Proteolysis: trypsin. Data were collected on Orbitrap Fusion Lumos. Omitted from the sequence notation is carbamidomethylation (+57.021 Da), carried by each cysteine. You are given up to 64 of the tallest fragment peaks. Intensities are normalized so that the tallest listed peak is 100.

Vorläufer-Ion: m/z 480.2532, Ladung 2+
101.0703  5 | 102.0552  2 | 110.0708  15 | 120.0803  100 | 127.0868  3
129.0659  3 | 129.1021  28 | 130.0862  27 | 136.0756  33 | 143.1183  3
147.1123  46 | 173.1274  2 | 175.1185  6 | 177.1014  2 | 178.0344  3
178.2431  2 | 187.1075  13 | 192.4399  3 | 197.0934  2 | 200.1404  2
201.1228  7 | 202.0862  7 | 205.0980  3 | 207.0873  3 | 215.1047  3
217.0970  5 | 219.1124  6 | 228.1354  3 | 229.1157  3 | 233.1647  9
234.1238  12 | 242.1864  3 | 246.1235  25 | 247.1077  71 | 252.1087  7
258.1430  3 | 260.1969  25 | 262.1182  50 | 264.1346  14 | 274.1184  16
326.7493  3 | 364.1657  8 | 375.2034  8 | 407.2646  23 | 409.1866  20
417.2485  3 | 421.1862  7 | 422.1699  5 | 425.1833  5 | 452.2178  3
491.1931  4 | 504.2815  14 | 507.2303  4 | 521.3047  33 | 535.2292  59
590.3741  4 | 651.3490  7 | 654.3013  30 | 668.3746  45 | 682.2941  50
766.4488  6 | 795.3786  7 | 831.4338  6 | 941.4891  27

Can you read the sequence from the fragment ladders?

A precursor at m/z 480.2532 with charge 2+ means a neutral mass of 958.492 Da.

y ladder, read from the C-terminal end, beginning with water plus a proton (19.018):
y1 147.1123: +128.0945 = K
y2 260.1969: +113.0846 = L/I
y3 407.2646: +147.0677 = F
y4 521.3047: +114.0401 = N
y5 668.3746: +147.0699 = F
y6 831.4338: +163.0592 = Y
Between the last y ion and the whole peptide (MH+): 128.07 = Q

The peptide that matches is QYFNFLK, with a calculated mass of 958.491 Da. The mass differences alone cannot distinguish L from I.

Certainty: 0.99
Labelled peaks:
m/z 101.0703: a1
m/z 120.0803: imm(F)
m/z 129.1021: y1-H2O
m/z 130.0862: y1-NH3
m/z 136.0756: imm(Y)
m/z 147.1123: y1
m/z 234.1238: int(FN-CO)
m/z 242.1864: y2-H2O
m/z 260.1969: y2
m/z 262.1182: int(FN)
m/z 264.1346: a2
m/z 274.1184: b2-H2O
m/z 375.2034: int(NFL)
m/z 407.2646: y3
m/z 409.1866: int(FNF)
m/z 421.1862: b3-H2O
m/z 422.1699: b3-NH3
m/z 425.1833: int(YFN)
m/z 504.2815: y4-NH3
m/z 521.3047: y4
m/z 535.2292: b4-H2O
m/z 651.3490: y5-NH3
m/z 668.3746: y5
m/z 682.2941: b5-H2O
m/z 795.3786: b6-H2O
m/z 831.4338: y6